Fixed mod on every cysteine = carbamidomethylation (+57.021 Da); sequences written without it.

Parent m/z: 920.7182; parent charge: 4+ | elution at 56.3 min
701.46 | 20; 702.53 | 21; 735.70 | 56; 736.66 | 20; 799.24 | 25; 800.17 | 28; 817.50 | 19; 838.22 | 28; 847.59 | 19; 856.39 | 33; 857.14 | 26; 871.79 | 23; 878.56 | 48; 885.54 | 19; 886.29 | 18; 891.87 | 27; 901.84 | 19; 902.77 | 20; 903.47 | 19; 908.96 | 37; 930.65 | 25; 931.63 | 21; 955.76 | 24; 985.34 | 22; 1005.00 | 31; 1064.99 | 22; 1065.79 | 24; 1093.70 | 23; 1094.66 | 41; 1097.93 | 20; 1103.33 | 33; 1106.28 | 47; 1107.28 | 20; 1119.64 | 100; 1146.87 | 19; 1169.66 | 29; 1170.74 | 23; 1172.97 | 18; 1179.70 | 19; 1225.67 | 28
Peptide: no peptide assigned

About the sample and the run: Sample source (organism): Bacillus subtilis subsp. subtilis str. 168. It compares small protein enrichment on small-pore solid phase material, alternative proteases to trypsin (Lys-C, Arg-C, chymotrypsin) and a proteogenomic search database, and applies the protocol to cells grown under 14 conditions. Sample conditions: strain: 168 trp+; material: cells (intracellular proteins); extract: Arg-C digest; method: LTQ Orbitrap Elite, CID. Peptides were generated by digestion with trypsin. MS2 fragmentation method: CID. The fragment scans are low resolution (about ±0.5 m/z).